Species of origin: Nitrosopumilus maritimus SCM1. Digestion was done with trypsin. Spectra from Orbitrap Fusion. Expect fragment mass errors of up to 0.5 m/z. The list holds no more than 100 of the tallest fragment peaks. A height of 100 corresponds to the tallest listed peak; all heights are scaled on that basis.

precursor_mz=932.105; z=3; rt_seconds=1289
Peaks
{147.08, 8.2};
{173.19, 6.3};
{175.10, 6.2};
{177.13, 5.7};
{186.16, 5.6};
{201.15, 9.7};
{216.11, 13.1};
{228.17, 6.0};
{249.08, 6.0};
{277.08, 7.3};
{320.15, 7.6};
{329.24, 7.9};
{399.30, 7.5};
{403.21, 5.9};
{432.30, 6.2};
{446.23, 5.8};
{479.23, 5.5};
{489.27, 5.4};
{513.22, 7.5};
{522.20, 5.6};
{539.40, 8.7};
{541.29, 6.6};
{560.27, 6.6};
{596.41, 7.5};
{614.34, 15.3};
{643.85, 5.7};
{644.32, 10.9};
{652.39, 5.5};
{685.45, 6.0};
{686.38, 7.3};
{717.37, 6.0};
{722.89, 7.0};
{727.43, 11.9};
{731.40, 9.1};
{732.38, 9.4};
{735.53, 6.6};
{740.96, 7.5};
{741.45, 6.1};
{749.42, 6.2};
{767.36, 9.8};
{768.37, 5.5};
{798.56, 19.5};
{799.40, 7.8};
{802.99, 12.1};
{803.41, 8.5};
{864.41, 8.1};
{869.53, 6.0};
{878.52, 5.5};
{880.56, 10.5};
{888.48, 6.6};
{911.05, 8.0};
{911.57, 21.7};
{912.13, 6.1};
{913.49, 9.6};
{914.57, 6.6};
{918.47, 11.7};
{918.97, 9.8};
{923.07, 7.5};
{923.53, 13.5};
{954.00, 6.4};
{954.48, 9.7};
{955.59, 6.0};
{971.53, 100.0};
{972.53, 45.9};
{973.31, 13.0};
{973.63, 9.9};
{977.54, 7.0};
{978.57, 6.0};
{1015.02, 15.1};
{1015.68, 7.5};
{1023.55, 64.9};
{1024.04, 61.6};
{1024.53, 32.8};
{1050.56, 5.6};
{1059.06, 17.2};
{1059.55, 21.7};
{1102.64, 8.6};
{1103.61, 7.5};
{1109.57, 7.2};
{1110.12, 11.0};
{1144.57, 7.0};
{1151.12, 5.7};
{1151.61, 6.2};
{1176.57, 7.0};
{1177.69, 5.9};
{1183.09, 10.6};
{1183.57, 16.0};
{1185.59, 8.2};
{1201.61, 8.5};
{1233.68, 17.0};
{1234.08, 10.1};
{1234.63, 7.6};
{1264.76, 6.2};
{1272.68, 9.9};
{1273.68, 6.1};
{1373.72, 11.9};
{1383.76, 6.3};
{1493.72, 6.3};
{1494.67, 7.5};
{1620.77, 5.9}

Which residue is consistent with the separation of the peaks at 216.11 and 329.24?
Observed difference: 113.13. Matching residue: leucine or isoleucine (L/I). Residue mass: 113.08.

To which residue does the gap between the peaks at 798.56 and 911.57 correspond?
The spacing comes out at 113.01. That corresponds to leucine or isoleucine (L/I), residue mass 113.08.

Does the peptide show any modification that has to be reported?
Yes. Reportable: oxidation on M6, carbamidomethylation on C12 and carbamidomethylation on C18.

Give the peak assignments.
  175.10 y1
  216.11 b3
  329.24 b4
  399.30 y3
  596.41 y5-H2O
  614.34 y5
  727.43 y6
  731.40 b8-H2O
  732.38 b8-NH3
  749.42 b8
  798.56 y7
  799.40 y7 13C
  911.57 y8
  918.47 y17++
  1023.55 y19++
  1059.06 y20++
  1109.57 y21++
  1176.57 b12
  1177.69 b12 13C
  1183.09 y22++
  1185.59 y10
  1233.68 y23++
  1272.68 y11
  1273.68 y11 13C
  1373.72 y12

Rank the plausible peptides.
SGALTM(+15.99)TAPIGC(+57.02)SGTTSC(+57.02)NLALTNSHR (prob. 99%)

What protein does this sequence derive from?
Sulfite reductase (Ferredoxin) (Nmar_0679, A9A486), residues 408 to 434.